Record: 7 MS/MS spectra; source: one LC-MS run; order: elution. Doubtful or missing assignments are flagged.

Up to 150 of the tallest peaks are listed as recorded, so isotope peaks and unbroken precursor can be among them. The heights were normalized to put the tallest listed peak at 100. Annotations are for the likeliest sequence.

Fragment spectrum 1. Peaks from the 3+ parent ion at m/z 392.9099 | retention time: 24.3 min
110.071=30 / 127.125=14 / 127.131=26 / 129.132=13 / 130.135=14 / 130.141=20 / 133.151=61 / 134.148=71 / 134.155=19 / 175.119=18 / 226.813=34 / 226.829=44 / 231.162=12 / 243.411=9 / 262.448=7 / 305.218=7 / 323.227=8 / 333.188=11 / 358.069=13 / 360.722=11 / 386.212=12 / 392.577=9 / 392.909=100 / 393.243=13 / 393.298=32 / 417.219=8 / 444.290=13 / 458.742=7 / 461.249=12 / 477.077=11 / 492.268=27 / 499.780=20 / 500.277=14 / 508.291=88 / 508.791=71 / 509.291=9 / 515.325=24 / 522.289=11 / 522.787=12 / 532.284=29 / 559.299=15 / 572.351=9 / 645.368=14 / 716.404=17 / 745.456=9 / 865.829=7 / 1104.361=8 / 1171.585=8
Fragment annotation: 175.12 y1 | 333.19 y3 | 461.25 y4 | 532.28 y5 | 645.37 y6 | 716.40 y7 | 231.16 b1++ | 323.23 b3++ | 515.33 b2-NH3 | 392.91 precursor+++ | 127.13 reporter ion | 127.13 reporter ion | 129.13 reporter ion | 130.14 reporter ion | 130.14 reporter ion | 133.15 reporter ion | 134.15 reporter ion | 134.16 reporter ion | 393.24 precursor+++ iso1
Possible sequences:
1. (+304.21)-RAIAQGTR (high, 95%)
Observed mass: 1175.708 Da

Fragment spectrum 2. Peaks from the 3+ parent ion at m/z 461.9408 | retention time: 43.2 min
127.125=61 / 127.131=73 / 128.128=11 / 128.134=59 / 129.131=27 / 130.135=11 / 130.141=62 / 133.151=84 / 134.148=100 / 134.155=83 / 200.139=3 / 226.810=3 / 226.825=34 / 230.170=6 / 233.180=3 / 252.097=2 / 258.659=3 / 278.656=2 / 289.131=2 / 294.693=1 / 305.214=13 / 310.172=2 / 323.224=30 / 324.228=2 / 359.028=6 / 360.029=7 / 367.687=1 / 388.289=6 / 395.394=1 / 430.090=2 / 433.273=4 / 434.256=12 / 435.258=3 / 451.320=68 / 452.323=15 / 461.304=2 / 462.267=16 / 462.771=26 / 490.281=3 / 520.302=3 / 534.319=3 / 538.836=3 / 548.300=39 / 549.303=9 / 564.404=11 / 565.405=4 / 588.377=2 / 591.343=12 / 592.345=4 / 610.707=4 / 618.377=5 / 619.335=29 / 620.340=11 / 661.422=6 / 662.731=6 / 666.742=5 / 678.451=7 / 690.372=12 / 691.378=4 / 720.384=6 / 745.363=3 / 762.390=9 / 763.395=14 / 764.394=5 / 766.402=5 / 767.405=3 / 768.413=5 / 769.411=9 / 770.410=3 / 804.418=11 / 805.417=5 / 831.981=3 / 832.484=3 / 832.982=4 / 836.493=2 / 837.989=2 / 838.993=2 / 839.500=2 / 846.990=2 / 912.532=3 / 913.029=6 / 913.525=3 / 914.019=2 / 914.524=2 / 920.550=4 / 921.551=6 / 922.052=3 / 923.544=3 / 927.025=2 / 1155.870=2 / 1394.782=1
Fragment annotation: 451.32 y1 | 564.40 y2 | 678.45 y3 | 434.26 b1 | 548.30 b2 | 619.34 b3 | 661.42 y3-NH3 | 520.30 a2 | 591.34 a3 | 305.21 cleaved tag | 127.13 reporter ion | 127.13 reporter ion | 128.13 reporter ion | 128.13 reporter ion | 129.13 reporter ion | 130.14 reporter ion | 130.14 reporter ion | 133.15 reporter ion | 134.15 reporter ion | 134.16 reporter ion | 435.26 b1 iso1 | 452.32 y1 iso1 | 549.30 b2 iso1 | 565.41 y2 iso1 | 592.35 a3 iso1 | 620.34 b3 iso1
Possible sequences:
1. (+304.21)-ENASNIK(+304.21) (high, 85%)
Observed mass: 1382.801 Da

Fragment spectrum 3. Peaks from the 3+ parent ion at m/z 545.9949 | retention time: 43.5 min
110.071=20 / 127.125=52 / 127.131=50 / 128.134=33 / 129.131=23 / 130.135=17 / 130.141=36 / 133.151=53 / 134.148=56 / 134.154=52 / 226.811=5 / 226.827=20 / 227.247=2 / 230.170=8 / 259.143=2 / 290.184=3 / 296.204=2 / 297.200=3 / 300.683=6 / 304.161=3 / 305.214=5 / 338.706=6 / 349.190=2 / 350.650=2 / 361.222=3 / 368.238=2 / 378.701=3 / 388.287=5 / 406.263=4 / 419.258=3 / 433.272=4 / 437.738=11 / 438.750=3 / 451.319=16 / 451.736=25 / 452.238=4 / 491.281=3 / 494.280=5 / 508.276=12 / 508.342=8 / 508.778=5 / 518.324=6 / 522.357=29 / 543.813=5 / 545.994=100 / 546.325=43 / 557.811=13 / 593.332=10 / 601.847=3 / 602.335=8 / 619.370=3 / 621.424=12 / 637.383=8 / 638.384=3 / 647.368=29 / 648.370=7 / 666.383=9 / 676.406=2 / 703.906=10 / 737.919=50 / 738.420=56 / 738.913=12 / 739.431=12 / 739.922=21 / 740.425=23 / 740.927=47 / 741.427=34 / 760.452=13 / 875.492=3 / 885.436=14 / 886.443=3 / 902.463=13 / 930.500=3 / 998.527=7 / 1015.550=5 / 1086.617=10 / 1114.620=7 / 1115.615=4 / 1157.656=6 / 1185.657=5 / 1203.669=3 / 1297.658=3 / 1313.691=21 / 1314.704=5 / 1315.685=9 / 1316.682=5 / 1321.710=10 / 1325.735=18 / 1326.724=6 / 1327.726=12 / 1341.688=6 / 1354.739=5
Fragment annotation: 451.32 y1 | 522.36 y2 | 621.42 y3 | 491.28 b2 | 1015.55 b6 | 1114.62 b7 | 1185.66 b8 | 998.53 b6-NH3 | 1157.66 a8 | 545.99 precursor+++ | 305.21 cleaved tag | 127.13 reporter ion | 127.13 reporter ion | 128.13 reporter ion | 129.13 reporter ion | 130.14 reporter ion | 130.14 reporter ion | 133.15 reporter ion | 134.15 reporter ion | 134.15 reporter ion | 546.33 precursor+++ iso1 | 1115.62 b7 iso1
Possible sequences:
1. (+304.21)-GEQIWPVAK(+304.21) (low, 45%)
Observed mass: 1634.963 Da

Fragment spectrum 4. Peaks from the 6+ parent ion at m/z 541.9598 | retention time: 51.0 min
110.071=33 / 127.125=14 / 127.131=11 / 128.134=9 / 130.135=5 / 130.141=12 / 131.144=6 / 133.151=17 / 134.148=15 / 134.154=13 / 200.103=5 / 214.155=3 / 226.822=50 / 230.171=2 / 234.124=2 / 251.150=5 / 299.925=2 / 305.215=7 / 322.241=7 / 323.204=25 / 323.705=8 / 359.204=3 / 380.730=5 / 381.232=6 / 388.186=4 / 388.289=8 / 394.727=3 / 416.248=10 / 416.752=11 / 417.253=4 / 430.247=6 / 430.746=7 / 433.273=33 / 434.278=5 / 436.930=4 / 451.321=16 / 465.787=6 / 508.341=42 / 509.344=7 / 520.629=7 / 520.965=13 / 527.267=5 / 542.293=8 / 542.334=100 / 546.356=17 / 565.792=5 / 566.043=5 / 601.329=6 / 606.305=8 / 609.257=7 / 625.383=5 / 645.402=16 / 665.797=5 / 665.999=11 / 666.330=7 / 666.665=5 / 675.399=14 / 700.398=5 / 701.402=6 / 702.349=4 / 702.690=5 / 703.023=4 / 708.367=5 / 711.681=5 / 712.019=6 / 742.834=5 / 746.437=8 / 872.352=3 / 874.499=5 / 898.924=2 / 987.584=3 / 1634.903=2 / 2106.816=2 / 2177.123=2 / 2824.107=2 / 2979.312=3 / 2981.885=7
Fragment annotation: 451.32 y1 | 508.34 y2 | 645.40 y3 | 323.20 y3++ | 465.79 y6++ | 436.93 y10+++ | 708.37 y17+++ | 433.27 b1 | 546.36 b2 | 675.40 b3 | 746.44 b4 | 874.50 b5 | 987.58 b6 | 666.00 b15+++ | 711.68 b16+++ | 200.10 internal AQ | 251.15 internal LH | 110.07 immonium H | 305.22 cleaved tag | 127.13 reporter ion | 127.13 reporter ion | 128.13 reporter ion | 130.14 reporter ion | 130.14 reporter ion | 131.14 reporter ion | 133.15 reporter ion | 134.15 reporter ion | 134.15 reporter ion | 323.71 y3++ iso1 | 434.28 b1 iso1 | 509.34 y2 iso1 | 666.33 b15+++ iso1 | 666.67 b15+++ iso2 | 712.02 b16+++ iso1
Possible sequences:
1. (+304.21)-QLEAQLHDANERNDGHAIATIHGK(+304.21) (very high, 99%)
Observed mass: 3245.715 Da

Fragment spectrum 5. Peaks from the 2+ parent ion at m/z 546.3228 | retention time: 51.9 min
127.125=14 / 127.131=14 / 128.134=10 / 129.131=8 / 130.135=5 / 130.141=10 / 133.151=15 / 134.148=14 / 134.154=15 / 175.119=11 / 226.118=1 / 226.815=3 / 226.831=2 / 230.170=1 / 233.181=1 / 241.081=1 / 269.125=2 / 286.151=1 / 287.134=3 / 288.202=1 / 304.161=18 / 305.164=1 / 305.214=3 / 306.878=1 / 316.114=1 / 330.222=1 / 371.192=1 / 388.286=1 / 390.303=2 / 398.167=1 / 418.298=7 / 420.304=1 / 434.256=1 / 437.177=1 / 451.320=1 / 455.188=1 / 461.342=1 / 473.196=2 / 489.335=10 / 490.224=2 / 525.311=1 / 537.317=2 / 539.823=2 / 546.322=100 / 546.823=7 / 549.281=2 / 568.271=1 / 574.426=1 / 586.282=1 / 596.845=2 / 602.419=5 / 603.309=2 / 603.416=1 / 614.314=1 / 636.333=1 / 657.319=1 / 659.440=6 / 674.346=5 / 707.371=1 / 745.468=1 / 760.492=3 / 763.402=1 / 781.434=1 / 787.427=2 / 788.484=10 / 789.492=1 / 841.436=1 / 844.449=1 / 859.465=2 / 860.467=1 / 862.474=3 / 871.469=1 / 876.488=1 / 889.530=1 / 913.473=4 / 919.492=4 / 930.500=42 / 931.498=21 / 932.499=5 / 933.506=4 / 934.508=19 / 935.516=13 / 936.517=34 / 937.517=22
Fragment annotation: 175.12 y1 | 304.16 y2 | 490.22 y4 | 603.31 y5 | 674.35 y6 | 418.30 b1 | 489.34 b2 | 602.42 b3 | 659.44 b4 | 788.48 b5 | 286.15 y2-H2O | 287.13 y2-NH3 | 473.20 y4-NH3 | 586.28 y5-NH3 | 657.32 y6-NH3 | 390.30 a1 | 461.34 a2 | 574.43 a3 | 760.49 a5 | 537.32 precursor-H2O++ | 546.32 precursor++ | 316.11 internal GEE | 371.19 internal ALGE | 305.21 cleaved tag | 127.13 reporter ion | 127.13 reporter ion | 128.13 reporter ion | 129.13 reporter ion | 130.14 reporter ion | 130.14 reporter ion | 133.15 reporter ion | 134.15 reporter ion | 134.15 reporter ion | 305.16 y2 iso1 | 546.82 precursor++ iso1 | 789.49 b5 iso1
Possible sequences:
1. (+304.21)-LALGEER (high, 90%)
Observed mass: 1090.631 Da

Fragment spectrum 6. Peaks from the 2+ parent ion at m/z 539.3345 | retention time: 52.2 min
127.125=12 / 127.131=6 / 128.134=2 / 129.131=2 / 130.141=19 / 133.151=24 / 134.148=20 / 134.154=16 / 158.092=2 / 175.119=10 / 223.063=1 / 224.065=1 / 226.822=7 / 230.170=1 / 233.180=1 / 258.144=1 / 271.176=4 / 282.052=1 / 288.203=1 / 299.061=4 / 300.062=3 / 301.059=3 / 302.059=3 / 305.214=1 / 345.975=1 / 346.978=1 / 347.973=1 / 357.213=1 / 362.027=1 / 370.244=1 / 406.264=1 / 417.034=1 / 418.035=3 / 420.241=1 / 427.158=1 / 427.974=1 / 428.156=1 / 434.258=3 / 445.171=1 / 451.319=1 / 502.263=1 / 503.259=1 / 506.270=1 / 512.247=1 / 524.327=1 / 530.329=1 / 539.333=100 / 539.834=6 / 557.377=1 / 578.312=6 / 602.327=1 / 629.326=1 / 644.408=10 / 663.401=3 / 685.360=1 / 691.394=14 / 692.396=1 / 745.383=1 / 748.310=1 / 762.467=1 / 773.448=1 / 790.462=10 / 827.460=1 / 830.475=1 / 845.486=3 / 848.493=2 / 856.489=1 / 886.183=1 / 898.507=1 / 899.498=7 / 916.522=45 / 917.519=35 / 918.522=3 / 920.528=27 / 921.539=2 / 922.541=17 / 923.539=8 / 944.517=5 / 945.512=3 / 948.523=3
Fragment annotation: 175.12 y1 | 288.20 y2 | 557.38 y5 | 644.41 y6 | 434.26 b1 | 578.31 b3 | 691.39 b4 | 790.46 b5 | 158.09 y1-NH3 | 271.18 y2-NH3 | 370.24 y3-NH3 | 406.26 a1 | 663.40 a4 | 762.47 a5 | 530.33 precursor-H2O++ | 539.33 precursor++ | 258.14 internal SGL | 357.21 internal SGLV | 305.21 cleaved tag | 127.13 reporter ion | 127.13 reporter ion | 128.13 reporter ion | 129.13 reporter ion | 130.14 reporter ion | 133.15 reporter ion | 134.15 reporter ion | 134.15 reporter ion | 539.83 precursor++ iso1 | 692.40 b4 iso1
Possible sequences:
1. (+304.21)-ESGLVLR (high, 90%)
Observed mass: 1076.654 Da

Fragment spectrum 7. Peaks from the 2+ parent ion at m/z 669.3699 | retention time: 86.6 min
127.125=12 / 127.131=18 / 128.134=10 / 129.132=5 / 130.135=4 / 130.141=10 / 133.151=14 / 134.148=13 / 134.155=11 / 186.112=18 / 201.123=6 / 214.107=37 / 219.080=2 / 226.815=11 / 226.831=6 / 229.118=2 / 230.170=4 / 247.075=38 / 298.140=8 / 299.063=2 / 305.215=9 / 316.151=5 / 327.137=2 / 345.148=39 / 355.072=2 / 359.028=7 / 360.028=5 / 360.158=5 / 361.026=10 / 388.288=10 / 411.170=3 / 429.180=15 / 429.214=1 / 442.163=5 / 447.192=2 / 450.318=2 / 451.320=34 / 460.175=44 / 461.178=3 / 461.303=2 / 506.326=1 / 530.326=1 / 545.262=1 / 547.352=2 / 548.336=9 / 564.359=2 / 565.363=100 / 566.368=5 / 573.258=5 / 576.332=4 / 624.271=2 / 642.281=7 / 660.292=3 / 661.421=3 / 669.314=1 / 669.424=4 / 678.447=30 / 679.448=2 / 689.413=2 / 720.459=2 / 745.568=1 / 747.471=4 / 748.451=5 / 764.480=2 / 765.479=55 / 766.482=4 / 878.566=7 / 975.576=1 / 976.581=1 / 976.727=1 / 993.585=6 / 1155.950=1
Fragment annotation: 451.32 y1 | 565.36 y2 | 678.45 y3 | 660.29 b4 | 547.35 y2-H2O | 548.34 y2-NH3 | 661.42 y3-NH3 | 975.58 y5-NH3 | 642.28 b4-H2O | 305.22 cleaved tag | 127.13 reporter ion | 127.13 reporter ion | 128.13 reporter ion | 129.13 reporter ion | 130.14 reporter ion | 130.14 reporter ion | 133.15 reporter ion | 134.15 reporter ion | 134.16 reporter ion | 566.37 y2 iso1 | 679.45 y3 iso1 | 976.58 y5-NH3 iso1
Possible sequences:
1. (+42.01)-M(+15.99)RWQLNK(+304.21) (low, 40%)
Observed mass: 1336.725 Da

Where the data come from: Proteins were digested with trypsin. Spectra were acquired on Orbitrap Fusion Lumos.